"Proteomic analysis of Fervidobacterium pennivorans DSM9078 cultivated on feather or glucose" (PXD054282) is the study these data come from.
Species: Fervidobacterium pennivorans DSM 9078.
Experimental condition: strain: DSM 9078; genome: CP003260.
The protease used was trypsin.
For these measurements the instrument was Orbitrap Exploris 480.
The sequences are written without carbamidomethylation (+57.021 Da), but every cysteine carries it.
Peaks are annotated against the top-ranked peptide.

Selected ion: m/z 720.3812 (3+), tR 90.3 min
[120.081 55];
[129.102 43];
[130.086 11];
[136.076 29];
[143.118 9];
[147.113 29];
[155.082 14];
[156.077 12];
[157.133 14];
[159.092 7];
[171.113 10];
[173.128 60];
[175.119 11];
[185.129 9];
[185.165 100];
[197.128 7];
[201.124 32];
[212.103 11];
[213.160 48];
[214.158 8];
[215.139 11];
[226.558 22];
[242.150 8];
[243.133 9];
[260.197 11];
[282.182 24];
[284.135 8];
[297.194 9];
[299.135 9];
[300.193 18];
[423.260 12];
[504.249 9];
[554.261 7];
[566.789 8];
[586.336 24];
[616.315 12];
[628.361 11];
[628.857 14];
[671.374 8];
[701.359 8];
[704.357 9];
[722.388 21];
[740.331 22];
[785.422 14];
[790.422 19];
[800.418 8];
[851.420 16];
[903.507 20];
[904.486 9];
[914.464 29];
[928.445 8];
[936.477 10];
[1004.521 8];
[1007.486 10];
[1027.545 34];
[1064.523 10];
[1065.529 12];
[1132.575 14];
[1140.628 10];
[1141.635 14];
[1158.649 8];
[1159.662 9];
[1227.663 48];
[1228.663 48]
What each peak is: {"y1": 147.113, "y11": 1158.649, "y12²⁺": 628.361, "b15²⁺": 800.418, "y1-H2O": 129.102, "y1-NH3": 130.086, "y11-H2O": 1140.628, "y11-NH3": 1141.635, "F immonium": 120.081, "W immonium": 159.092, "y12²⁺ 13C": 628.857, "y11 13C": 1159.662}
Call: GSQKGWM(ox)LPPGLAFIAINDK
Certainty: very low
Runners-up: none
Neutral mass: 2158.122 Da